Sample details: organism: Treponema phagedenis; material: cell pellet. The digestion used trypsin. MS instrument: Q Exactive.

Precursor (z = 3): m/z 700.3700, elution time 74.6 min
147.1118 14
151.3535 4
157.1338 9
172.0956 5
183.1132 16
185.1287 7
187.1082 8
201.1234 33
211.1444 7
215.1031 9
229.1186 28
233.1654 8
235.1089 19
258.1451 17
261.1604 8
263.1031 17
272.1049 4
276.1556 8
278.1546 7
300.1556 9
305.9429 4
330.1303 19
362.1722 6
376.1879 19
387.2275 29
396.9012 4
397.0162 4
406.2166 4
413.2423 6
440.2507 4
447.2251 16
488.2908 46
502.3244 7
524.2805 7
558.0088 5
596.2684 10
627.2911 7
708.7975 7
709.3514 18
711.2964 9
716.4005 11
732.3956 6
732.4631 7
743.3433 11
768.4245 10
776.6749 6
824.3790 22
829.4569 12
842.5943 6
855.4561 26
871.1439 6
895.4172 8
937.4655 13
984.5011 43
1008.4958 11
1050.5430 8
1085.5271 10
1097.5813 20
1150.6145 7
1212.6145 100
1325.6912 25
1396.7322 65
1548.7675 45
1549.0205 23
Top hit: IDVDFLALDIESHELIEK
Probability: 0.99
Alternative assignments: nothing close
Modified residues: none
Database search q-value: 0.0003
Protein match: HlyC/CorC family transporter (FUT82_15075, A0A0B7GTP3)
Observed mass: 2098.088 Da
Stretches of unproven order: I1-D2, V3-L6, H13-E14
Matched peaks:
ion	m/z
y10	1212.6145
y12	1396.7322
y8	984.5011
a2	201.1234
b2	229.1186
y7	855.4561
y11	1325.6912
y9	1097.5813
internal DF-28	235.1089
internal DVD	330.1303
internal DFL	376.1879
y2-18	258.1451
internal DF	263.1031
internal DFLA	447.2251
y1	147.1118
y6	768.4245
internal LA-28	157.1338
internal ALD	300.1556
internal DV	215.1031
internal DV-28	187.1082
internal FL	261.1604
internal FL-28	233.1654
y2	276.1556
y4	502.3244
internal LA	185.1287
internal VDF	362.1722
internal LALD	413.2423